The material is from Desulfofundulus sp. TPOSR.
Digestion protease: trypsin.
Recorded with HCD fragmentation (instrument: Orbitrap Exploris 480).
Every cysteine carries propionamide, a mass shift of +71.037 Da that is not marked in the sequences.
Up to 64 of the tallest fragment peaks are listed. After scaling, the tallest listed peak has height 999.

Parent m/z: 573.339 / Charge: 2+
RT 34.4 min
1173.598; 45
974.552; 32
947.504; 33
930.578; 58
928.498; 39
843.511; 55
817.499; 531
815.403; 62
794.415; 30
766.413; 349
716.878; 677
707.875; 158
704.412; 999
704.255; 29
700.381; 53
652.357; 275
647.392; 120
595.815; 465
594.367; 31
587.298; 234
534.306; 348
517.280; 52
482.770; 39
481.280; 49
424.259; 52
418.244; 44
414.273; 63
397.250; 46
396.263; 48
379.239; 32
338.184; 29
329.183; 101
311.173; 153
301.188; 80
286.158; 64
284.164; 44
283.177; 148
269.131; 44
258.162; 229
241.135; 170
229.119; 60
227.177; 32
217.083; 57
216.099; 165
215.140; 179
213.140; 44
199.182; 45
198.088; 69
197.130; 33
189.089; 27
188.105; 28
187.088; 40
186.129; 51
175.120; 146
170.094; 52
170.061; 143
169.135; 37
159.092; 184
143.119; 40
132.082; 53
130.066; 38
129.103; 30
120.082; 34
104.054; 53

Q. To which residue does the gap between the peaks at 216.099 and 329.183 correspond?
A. A residue mass of 113.084, that of leucine or isoleucine (L/I), matches the observed gap of 113.084.

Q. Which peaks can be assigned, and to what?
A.
175.12	y1 +R
338.18	y2 +Y
534.31	y4 +PV
647.39	y5 +L
704.41	y6 +G
817.50	y7 +L
930.58	y8 +L
216.10	b3 +GGT
329.18	b4 +L
517.28	y4-NH3
198.09	b3-H2O
311.17	b4-H2O
424.26	b5-H2O
481.28	b6-H2O
594.37	b7-H2O
188.11	a3
301.19	a4

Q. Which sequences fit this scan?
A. GGTLLGLPVYR (99%)
Another precursor seems to contribute: TDIDLPWER, charge 2, m/z 572.79; its peaks: b2 217.08, y4 587.30, y5 700.38, y6 815.40, y7 928.50